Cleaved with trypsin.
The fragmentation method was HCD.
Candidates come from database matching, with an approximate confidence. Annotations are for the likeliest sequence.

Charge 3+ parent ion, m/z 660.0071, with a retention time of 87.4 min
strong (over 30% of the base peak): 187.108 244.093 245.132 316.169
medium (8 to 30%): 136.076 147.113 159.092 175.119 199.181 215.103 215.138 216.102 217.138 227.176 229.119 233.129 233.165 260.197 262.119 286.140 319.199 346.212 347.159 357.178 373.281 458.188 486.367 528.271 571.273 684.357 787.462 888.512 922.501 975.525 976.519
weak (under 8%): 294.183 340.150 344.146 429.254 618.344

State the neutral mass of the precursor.
1976.999 Da, the result of (m/z minus 1.00728) times 3.

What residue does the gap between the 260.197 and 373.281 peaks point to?
The step is 113.084; leucine or isoleucine (L/I) has residue mass 113.084 and matches it.

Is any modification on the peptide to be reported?
No modifications to list.

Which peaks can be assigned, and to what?
147.113: y1 | 260.197: y2 | 373.281: y3 | 486.367: y4 | 787.462: y7 | 888.512: y8 | 215.103: b2 | 458.188: b4 | 571.273: b5 | 684.357: b6 | 187.108: a2 | 286.140: internal IDG | 357.178: internal DQL

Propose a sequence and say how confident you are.
#1 DVDQLIDGFSTEGDLLLK (prob. 0.99)

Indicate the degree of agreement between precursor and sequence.
m/z calculated: 660.0054. Resulting error: +2.6 ppm.